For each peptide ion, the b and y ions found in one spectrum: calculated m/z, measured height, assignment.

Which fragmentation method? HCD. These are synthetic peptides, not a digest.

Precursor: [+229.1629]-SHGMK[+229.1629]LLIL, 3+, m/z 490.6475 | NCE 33
1. '132.102' '6.5' "y1"
2. '227.634' '16.1' "b2^2"
3. '245.186' '12.9' "y2"
4. '256.145' '29.0' "b3^2"
5. '317.202' '3.2' "b1"
6. '321.665' '19.4' "b4^2"
7. '454.261' '9.7' "b2"
8. '471.354' '3.2' "y4"
9. '500.294' '70.9' "b5^2"
10. '511.283' '12.9' "b3"
11. '556.836' '100.0' "b6^2"
12. '613.378' '93.5' "b7^2"
13. '669.920' '9.7' "b8^2"

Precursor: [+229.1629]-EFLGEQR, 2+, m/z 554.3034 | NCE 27
1. '175.119' '20.0' "y1"
2. '303.178' '100.0' "y2"
3. '359.213' '13.0' "b1"
4. '489.242' '3.0' "y4"
5. '506.281' '8.0' "b2"
6. '602.326' '4.0' "y5"
7. '619.365' '13.0' "b3"
8. '676.387' '8.0' "b4"
9. '749.394' '8.0' "y6"
10. '805.429' '50.0' "b5"
11. '933.488' '8.0' "b6"

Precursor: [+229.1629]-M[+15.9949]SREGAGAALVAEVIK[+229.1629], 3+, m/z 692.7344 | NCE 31
1. '376.276' '77.0' "y1"
2. '489.360' '92.0' "y2"
3. '503.253' '5.0' "b8^2"
4. '538.771' '33.0' "b9^2"
5. '588.428' '54.0' "y3"
6. '595.313' '73.0' "b10^2"
7. '644.848' '92.0' "b11^2"
8. '680.366' '66.0' "b12^2"
9. '717.471' '63.0' "y4"
10. '744.888' '72.0' "b13^2"
11. '788.508' '100.0' "y5"
12. '794.422' '50.0' "b14^2"
13. '806.983' '8.0' "y14^2"
14. '850.499' '9.0' "y15^2"
15. '850.964' '21.0' "b15^2"
16. '887.576' '36.0' "y6"
17. '1000.660' '6.0' "y7"
18. '1076.536' '7.0' "b9"
19. '1189.620' '11.0' "b10"
20. '1288.688' '6.0' "b11"
21. '1359.725' '3.0' "b12"

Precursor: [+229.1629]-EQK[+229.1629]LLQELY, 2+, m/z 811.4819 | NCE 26
1. '182.081' '1.0' "y1"
2. '295.165' '1.0' "y2"
3. '359.213' '4.0' "b1"
4. '479.310' '5.0' "b4^2"
5. '487.271' '2.0' "b2"
6. '535.852' '13.0' "b5^2"
7. '552.266' '2.0' "y4"
8. '599.882' '26.0' "b6^2"
9. '664.403' '80.0' "b7^2"
10. '720.945' '100.0' "b8^2"
11. '844.529' '2.0' "b3"
12. '957.613' '3.0' "b4"
13. '1070.697' '5.0' "b5"
14. '1198.756' '2.0' "b6"
15. '1263.751' '3.0' "y8"

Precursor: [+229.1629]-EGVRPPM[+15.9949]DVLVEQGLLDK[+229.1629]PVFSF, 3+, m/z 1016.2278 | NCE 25
1. '564.289' '100.0' "b8^2"
2. '596.308' '100.0' "y5"
3. '784.421' '50.0' "b12^2"
4. '848.451' '50.0' "b13^2"
5. '933.503' '100.0' "b15^2"
6. '953.566' '100.0' "y6"
7. '990.045' '100.0' "b16^2"
8. '1047.559' '100.0' "b17^2"
9. '1226.188' '50.0' "b18^2"

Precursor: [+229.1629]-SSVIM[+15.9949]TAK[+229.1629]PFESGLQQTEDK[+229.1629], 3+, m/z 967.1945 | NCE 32
1. '317.202' '20.0' "b1"
2. '376.276' '100.0' "y1"
3. '404.234' '20.0' "b2"
4. '491.303' '20.0' "y2"
5. '503.303' '40.0' "b3"
6. '616.387' '30.0' "b4"
7. '620.345' '10.0' "y3"
8. '646.886' '80.0' "b8^2"
9. '721.393' '20.0' "y4"
10. '804.409' '20.0' "y12^2"
11. '833.468' '30.0' "b11^2"
12. '849.452' '20.0' "y5"
13. '935.507' '30.0' "b7"
14. '977.510' '20.0' "y6"
15. '983.038' '20.0' "y13^2"
16. '1018.557' '20.0' "y14^2"
17. '1026.066' '10.0' "b15^2"
18. '1090.594' '10.0' "y7"
19. '1147.616' '10.0' "y8"
20. '1234.648' '20.0' "y9"
21. '1607.811' '20.0' "y12"

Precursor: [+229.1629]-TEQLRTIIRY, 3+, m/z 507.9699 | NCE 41
1. '182.081' '19.0' "y1"
2. '331.218' '32.0' "b1"
3. '338.182' '15.0' "y2"
4. '429.256' '29.0' "b5^2"
5. '451.266' '26.0' "y3"
6. '460.260' '100.0' "b2"
7. '479.780' '43.0' "b6^2"
8. '531.825' '18.0' "y8^2"
9. '536.322' '62.0' "b7^2"
10. '564.350' '30.0' "y4"
11. '588.319' '93.0' "b3"
12. '592.864' '41.0' "b8^2"
13. '596.346' '7.0' "y9^2"
14. '665.398' '71.0' "y5"
15. '701.403' '24.0' "b4"
16. '1071.636' '4.0' "b7"

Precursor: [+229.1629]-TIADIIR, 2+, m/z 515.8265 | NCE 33
1. '175.119' '64.0' "y1"
2. '288.203' '6.0' "y2"
3. '331.218' '11.0' "b1"
4. '401.287' '76.0' "y3"
5. '444.302' '8.0' "b2"
6. '515.339' '6.0' "b3"
7. '587.351' '6.0' "y5"
8. '630.366' '100.0' "b4"
9. '700.435' '7.0' "y6"
10. '743.450' '40.0' "b5"
11. '856.534' '14.0' "b6"

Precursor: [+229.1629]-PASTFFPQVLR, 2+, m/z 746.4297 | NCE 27
1. '175.119' '85.0' "y1"
2. '288.203' '10.0' "y2"
3. '387.271' '6.0' "y3"
4. '398.260' '57.0' "b2"
5. '485.292' '31.0' "b3"
6. '586.340' '31.0' "b4"
7. '612.383' '38.0' "y5"
8. '733.408' '49.0' "b5"
9. '759.451' '21.0' "y6"
10. '880.477' '100.0' "b6"
11. '906.520' '23.0' "y7"
12. '1094.599' '29.0' "y9"
13. '1105.588' '18.0' "b8"
14. '1165.636' '15.0' "y10"
15. '1204.656' '23.0' "b9"
16. '1317.740' '29.0' "b10"